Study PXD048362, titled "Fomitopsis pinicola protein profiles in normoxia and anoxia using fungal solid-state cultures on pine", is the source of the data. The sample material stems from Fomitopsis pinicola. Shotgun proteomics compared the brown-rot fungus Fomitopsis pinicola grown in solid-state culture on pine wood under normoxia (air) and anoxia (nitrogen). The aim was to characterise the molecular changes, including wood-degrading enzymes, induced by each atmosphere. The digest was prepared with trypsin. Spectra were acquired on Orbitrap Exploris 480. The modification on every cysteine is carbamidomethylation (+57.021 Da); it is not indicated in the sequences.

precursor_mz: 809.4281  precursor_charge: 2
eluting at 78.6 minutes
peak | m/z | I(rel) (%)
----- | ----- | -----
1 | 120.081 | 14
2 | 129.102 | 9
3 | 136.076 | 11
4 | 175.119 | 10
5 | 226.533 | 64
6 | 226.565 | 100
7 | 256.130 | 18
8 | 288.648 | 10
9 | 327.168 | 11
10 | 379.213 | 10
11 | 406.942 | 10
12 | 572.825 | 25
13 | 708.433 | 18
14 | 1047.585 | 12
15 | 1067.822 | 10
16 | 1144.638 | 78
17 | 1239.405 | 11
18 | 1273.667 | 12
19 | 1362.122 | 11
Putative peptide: ATTAEPPDALYSLIR
Confidence: strong, 90%
Modifications: none
Calculated mass: 1616.8410 Da
Matched intensity: 40%
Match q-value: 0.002
Source protein: Nuclear pore complex protein NUP96 C-terminal domain-containing protein (FOMPIDRAFT_1118865, S8EC92)
Protein positions: 533-547
Measured neutral mass: 1616.842 Da
Stretches of unproven order: A1-A4, P7-I14
Fragment ions:
136.08  imm(Y)
175.12  y1
256.13  b3-H2O
327.17  b4-H2O
572.83  y10^2
1047.59  y9
1144.64  y10
1273.67  y11